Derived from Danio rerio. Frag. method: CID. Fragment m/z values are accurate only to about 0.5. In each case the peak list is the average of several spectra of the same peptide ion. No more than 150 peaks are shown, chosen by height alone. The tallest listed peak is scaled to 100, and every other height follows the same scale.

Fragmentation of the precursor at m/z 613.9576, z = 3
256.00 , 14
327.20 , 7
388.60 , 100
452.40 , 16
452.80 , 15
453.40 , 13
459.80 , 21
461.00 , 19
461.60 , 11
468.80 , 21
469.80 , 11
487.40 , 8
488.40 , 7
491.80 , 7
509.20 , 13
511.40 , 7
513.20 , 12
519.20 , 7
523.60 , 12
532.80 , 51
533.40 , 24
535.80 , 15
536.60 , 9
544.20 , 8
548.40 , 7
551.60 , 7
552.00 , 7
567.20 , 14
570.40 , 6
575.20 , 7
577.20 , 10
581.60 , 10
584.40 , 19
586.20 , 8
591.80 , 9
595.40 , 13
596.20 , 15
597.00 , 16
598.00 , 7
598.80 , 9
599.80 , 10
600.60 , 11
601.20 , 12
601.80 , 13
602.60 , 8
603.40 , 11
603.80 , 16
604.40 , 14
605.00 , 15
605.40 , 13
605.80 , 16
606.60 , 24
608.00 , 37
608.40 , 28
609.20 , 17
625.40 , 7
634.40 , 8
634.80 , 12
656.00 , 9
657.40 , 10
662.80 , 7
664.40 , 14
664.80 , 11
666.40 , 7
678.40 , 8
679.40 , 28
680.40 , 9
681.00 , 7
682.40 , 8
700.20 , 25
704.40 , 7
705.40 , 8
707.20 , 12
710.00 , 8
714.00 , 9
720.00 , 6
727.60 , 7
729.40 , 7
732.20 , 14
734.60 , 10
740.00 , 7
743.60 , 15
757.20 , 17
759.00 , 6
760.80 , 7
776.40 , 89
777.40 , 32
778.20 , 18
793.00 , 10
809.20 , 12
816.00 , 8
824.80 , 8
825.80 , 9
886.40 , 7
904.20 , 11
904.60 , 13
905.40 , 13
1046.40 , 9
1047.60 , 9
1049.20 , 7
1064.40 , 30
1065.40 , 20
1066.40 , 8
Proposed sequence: IAAVGTEDFC[Carbamidomethyl]PPGYNTK 99%
Modifications: carbamidomethylation on C10
Cleavages seen: 9 of 16
Residues whose order the peaks leave open: I1-A3, G5-T6, P12-Y14, N15-K17
Assignments: 256.00: b3+; 388.60: y7++; 452.80: b9++; 468.80: y8++; 513.20: b6+; 532.80: b10++; 599.80: y10++; 608.00: prec-H2O+++; 664.40: y11++; 679.40: y6+; 680.40: y6+ M+1; 740.00: b14++; 743.60: y13++; 757.20: b8+; 776.40: y7+; 777.40: y7+ M+1; 793.00: y14++; 886.40: b9-H2O+; 1064.40: b10+; 1065.40: b10+ M+1